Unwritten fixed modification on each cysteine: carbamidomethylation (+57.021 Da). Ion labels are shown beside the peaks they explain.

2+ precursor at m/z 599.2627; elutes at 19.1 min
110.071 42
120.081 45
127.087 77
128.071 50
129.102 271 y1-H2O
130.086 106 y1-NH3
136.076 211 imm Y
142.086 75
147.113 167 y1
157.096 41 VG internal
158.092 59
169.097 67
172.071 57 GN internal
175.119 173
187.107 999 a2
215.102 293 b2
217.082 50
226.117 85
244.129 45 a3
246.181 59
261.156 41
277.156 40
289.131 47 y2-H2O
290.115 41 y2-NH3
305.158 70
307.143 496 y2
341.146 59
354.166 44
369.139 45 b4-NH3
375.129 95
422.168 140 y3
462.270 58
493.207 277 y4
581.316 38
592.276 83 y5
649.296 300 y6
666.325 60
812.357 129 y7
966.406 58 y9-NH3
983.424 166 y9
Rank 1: DVGNYGVADCK, very high, 99%
Calculated monoisotopic mass: 1196.5132 Da | Mass error: -2.0 ppm | Intensity explained: 76% | Bond coverage: 8 of 10 | Stretches of unproven order: D1-V2, G3-N4

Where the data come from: Cleavage enzyme: trypsin. Measured on Q Exactive (HCD).